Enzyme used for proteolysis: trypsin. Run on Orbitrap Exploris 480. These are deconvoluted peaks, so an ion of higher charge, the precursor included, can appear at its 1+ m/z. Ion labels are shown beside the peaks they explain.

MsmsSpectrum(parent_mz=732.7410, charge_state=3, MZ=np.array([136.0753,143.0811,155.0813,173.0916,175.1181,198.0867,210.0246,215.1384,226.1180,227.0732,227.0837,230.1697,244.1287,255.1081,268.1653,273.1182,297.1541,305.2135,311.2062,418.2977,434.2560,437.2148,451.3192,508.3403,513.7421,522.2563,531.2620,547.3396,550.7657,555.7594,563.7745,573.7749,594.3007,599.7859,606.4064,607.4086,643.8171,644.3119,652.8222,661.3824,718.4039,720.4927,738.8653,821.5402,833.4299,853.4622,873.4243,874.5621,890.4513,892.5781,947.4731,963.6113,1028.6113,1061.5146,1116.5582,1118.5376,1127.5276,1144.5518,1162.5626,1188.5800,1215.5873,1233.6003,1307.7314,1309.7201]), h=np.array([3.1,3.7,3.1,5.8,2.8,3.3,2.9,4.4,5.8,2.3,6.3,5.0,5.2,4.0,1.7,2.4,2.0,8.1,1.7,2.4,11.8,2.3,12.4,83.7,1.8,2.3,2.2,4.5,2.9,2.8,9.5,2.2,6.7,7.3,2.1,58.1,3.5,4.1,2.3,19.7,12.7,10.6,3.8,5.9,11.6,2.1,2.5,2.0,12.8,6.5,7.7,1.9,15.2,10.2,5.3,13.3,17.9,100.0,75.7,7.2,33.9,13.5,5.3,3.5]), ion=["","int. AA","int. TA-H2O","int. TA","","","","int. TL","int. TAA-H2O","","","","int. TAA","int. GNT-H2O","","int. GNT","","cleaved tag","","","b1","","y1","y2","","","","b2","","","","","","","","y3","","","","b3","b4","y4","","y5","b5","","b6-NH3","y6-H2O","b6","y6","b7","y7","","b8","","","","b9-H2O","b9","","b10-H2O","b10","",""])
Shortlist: {"[TMTpro]-ELNGN[Deamidated]GGNTAAATLVGK[TMTpro]": "99%"}
PTMs: a TMTpro tag on the N-terminus, deamidation on N5 and a TMTpro tag on K17 | Molecular formula: C81[13C]14H160N22[15N]4O32 | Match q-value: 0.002 | Order not fixed by the main ion series: none